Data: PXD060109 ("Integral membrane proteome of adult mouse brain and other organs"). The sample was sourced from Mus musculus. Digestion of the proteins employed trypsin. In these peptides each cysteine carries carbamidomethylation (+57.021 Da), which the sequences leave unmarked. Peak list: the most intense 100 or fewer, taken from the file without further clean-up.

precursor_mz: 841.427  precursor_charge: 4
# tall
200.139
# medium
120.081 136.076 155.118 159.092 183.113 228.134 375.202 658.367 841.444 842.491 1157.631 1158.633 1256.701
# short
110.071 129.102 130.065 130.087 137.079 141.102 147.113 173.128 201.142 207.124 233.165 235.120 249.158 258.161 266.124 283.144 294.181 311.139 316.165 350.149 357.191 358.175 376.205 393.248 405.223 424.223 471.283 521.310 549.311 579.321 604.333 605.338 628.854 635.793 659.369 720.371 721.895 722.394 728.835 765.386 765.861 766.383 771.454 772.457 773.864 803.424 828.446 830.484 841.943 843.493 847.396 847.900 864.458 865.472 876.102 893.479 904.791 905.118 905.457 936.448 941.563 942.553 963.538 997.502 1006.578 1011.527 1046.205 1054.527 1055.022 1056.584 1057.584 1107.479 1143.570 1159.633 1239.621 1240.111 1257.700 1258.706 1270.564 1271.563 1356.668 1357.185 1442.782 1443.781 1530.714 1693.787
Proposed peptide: NLFYLPHGLSIDTDGNYWVTDVALHQVFK, probability 99%
Formula: C158H228N38O44; Calculated monoisotopic mass: 3361.6772 Da; Intensity explained: 73%; Bonds covered: 16 of 28; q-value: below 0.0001; Source protein: Peptidyl-glycine alpha-amidating monooxygenase (Pam, P97467); Protein positions: 579-607; Organism: Mus musculus; Neutral mass: 3361.679 Da; Residues the ladder does not order: N1-L2, Y4-L5, P6-H7, G8-N16, V22-A23
Ion assignments:
mz,ion
200.139,a2+
136.076,Imm-Y
1157.631,y10+
120.081,Imm-F
159.092,Imm-W
228.134,b2+
1256.701,y11+
375.202,b3+
1158.633,y10+ iso1
658.367,y5+
1056.584,y9+
1442.782,y12+
1257.700,y11+ iso1
311.139,internal FY
294.181,y2+
129.102,y1-H2O+
771.454,y6+
283.144,internal FY-CO
579.321,y10++
941.563,y8+
147.113,y1+
201.142,a2+ iso1
521.310,y4+
235.120,internal PH
1443.781,y12+ iso1
110.071,Imm-H
721.895,y12++
905.118,y24+++ iso1
628.854,y11++
904.791,y24+++
1057.584,y9+ iso1
722.394,y12++ iso1
659.369,y5+ iso1
1159.633,y10+ iso2
393.248,y3+
605.338,internal PHGLSI
350.149,internal YW
130.087,y1-NH3+
358.175,b3-NH3+
1239.621,y22++
405.223,internal LPHG
1258.706,y11+ iso2
471.283,y8++
137.079,Imm-Y iso1
1356.668,y24++
207.124,internal PH-CO
376.205,b3+ iso1
772.457,y6+ iso1
905.457,y24+++ iso2
803.424,y13++
357.191,b3-H2O+
424.223,internal LFY
266.124,internal HQ